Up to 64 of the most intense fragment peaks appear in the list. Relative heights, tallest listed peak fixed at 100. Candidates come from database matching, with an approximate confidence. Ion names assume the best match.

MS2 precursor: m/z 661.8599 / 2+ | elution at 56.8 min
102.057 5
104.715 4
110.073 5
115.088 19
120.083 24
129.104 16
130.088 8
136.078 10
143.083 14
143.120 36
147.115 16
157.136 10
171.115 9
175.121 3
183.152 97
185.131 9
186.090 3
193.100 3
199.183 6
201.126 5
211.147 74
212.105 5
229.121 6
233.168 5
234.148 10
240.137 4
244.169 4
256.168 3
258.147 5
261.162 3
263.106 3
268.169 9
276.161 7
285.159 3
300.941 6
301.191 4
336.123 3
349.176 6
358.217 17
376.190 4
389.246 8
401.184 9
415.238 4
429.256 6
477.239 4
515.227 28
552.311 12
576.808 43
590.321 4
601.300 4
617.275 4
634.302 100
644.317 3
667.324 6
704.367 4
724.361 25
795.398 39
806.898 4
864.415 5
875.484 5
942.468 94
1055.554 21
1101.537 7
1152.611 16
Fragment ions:
- 147.115: y1
- 276.161: y2
- 389.246: y3
- 552.311: y4
- 724.361: y6
- 795.398: y7
- 942.468: y8
- 1055.554: y9
- 1152.611: y10
- 576.808: y10^2+
- 171.115: b2
- 268.169: b3
- 129.104: y1-H2O
- 130.088: y1-NH3
- 258.147: y2-H2O
- 143.120: a2
- 183.152: int IP-CO
- 211.147: int IP
- 233.168: int LF-CO
- 261.162: int LF
- 336.123: int GDY
- 358.217: int PLF
- 429.256: int PLFA
- 102.057: imm E
- 120.083: imm F
- 136.078: imm Y
Likeliest peptide: GIPLFAGDYLEK, 99%
Modifications: none | Monoisotopic mass: 1321.6918 Da | Error: +10.2 ppm | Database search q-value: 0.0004 | Protein: Dihydrofolate reductase family protein (RAK27_06735, A0AAW9JXI2)

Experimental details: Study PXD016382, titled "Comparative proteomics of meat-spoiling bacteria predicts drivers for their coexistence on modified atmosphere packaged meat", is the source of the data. Recorded for this sample: material: bacterial cells; medium: meat simulation medium; time: exponential growth phase. Protease: trypsin. The peptide ions were fragmented by HCD; the mass spectrometer was Q Exactive HF-X.